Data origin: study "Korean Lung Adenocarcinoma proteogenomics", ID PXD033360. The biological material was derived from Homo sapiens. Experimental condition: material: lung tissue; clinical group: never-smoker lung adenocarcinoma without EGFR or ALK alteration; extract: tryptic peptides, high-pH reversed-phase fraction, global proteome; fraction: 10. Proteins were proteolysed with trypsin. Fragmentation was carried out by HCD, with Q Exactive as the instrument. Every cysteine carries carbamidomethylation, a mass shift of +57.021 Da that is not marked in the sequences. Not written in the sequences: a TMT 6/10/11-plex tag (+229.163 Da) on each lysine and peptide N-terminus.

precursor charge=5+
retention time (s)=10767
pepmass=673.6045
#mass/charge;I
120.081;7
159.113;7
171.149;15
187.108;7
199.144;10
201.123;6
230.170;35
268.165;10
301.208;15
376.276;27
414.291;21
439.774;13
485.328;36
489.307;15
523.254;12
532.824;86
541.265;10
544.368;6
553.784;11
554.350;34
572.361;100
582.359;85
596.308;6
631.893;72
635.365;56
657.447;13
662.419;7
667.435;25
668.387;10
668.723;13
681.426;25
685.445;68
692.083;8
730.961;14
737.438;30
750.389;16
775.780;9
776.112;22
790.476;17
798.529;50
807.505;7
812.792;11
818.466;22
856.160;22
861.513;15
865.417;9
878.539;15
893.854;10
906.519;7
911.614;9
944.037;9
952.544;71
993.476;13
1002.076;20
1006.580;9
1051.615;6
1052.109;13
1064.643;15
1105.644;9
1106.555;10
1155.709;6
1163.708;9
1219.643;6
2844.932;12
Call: ALASILLQDHIRDLDVVVVSVAGAFRK
Probability: 99%
Not ruled out: n/a
Chemical formula: C147[13C]8H261N39[15N]2O41
Calculated mass: 3362.9808 Da
Precursor error: +1.6 ppm
Matched intensity: 89%
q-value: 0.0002
From protein: Atlastin-3 (ATL3, Q6DD88)
Protein positions: 45-71
Protein's organism: Homo sapiens
Observed mass: 3362.986 Da
Order not fixed by the main ion series: H10-D15, G23-R26
Fragment annotation:
  120.081 imm F
  159.113 int VS-CO
  171.149 int VV-CO
  187.108 int VS
  199.144 int VV
  201.123 int SI
  230.170 tag ion
  301.208 b1
  376.276 y1
  414.291 b2
  439.774 y6 2+
  485.328 b3
  489.307 y7 2+
  532.824 y8 2+
  544.368 a4
  554.350 b4-H2O
  572.361 b4
  582.359 y9 2+
  631.893 y10 2+
  635.365 b15 3+
  657.447 a5
  662.419 y3-NH3
  667.435 b5-H2O
  668.387 b16 3+
  668.723 b16 3+ iso1
  681.426 y11 2+
  685.445 b5
  730.961 y12 2+
  737.438 y18 3+
  775.780 y19 3+
  776.112 y19 3+ iso1
  790.476 y5-NH3
  798.529 b6
  807.505 y5
  818.466 y20 3+
  856.160 y21 3+
  861.513 y6-NH3
  878.539 y6
  893.854 y22 3+
  911.614 b7
  944.037 b15-NH3 2+
  952.544 b15 2+
  1002.076 b16 2+
  1051.615 b17 2+
  1052.109 b17 2+ iso1
  1064.643 y8
  1105.644 y18 2+
  1163.708 y9